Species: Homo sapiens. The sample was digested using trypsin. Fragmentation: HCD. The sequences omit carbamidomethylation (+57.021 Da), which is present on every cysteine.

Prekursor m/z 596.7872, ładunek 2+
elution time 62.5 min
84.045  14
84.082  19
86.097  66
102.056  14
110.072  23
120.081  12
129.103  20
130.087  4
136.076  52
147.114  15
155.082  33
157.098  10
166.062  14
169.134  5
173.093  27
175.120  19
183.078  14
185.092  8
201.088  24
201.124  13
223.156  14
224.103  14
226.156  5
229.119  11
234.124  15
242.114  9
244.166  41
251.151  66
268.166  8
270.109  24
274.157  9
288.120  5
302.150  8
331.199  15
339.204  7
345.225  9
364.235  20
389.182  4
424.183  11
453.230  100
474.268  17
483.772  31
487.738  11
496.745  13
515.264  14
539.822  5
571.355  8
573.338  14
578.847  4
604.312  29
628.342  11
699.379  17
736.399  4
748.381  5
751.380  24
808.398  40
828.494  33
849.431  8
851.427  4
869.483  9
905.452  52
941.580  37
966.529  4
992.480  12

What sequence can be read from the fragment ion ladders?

With m/z 596.7872 and charge 2+, the precursor has a neutral mass of 1191.560 Da.

We read the y series from the C-terminus, starting from water plus a proton (19.018):
y1 147.114: +128.096 = K
y2 244.166: +97.052 = P
y3 331.199: +87.033 = S
y5 604.312: +273.113 = a gap, perhaps C(+57.02) + L/I, or S + W
y6 751.380: +147.068 = F
y7 808.398: +57.018 = G
y8 905.452: +97.054 = P
y9 992.480: +87.028 = S
How far from the last y ion to MH+? 200.09 = a gap, perhaps A + E

b ladder from the N-terminus, baseline proton = 1.007:
b2 201.088: +200.081 = a gap, perhaps A + E
b3 288.120: +87.032 = S

Result: [200.081]SPGF[273.113]SPK, incomplete where a mass is shown.

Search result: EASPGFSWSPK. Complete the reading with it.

200.081 Da is EA, whose residues add up to 200.080.
273.113 Da is SW, whose residues add up to 273.111.
The peptide's calculated mass is 1191.556 Da.

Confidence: confident, 99%
Interpreted peaks:
* 147.114 = y1
* 244.166 = y2
* 331.199 = y3
* 604.312 = y5
* 751.380 = y6
* 808.398 = y7
* 905.452 = y8
* 453.230 = y8++
* 992.480 = y9
* 496.745 = y9++
* 201.088 = b2
* 288.120 = b3
* 129.103 = y1-H2O
* 130.087 = y1-NH3
* 226.156 = y2-H2O
* 487.738 = y9-H2O++
* 183.078 = b2-H2O
* 270.109 = b3-H2O
* 424.183 = b5-H2O
* 102.056 = a1
* 173.093 = a2
* 155.082 = PG internal
* 157.098 = SP-CO internal
* 185.092 = SP internal
* 224.103 = SPG-H2O internal
* 242.114 = SPG internal
* 302.150 = PGF internal
* 389.182 = SPGF internal
* 84.045 = imm(E-H2O)
* 84.082 = imm(K-NH3)
* 120.081 = imm(F)